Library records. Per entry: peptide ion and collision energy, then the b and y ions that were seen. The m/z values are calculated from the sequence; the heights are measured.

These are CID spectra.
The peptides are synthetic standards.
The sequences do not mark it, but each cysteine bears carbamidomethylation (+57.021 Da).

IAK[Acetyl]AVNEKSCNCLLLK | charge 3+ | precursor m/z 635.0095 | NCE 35
1007.501|50 (y8)
920.469|20 (y7)
896.520|50 (b8)
895.469|360 (y15²⁺)
878.958|50 (b15²⁺)
859.950|850 (y14²⁺)
822.416|30 (b14²⁺)
774.897|1000 (y13²⁺)
768.425|20 (b7)
765.874|40 (b13²⁺)
760.439|20 (y6)
739.379|330 (y12²⁺)
709.332|10 (b12²⁺)
689.844|200 (y11²⁺)
568.302|30 (y9²⁺)
525.340|40 (b5)
504.254|20 (y8²⁺)
426.271|50 (b4)
373.281|10 (y3)
355.234|220 (b3)
260.197|20 (y2)
243.686|20 (y4²⁺)
185.128|20 (b2)

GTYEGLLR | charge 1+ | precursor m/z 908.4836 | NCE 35
750.414|100 (y6)
734.372|100 (b7)
621.288|110 (b6)
587.351|60 (y5)
508.204|30 (b5)
458.309|1000 (y4)
401.287|20 (y3)
322.140|40 (b3)
288.203|40 (y2)

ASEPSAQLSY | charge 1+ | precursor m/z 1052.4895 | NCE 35
894.420|110 (y8)
871.416|330 (b9)
784.384|330 (b8)
765.378|1000 (y7)
671.299|150 (b7)
543.241|10 (b6)
510.256|40 (y4)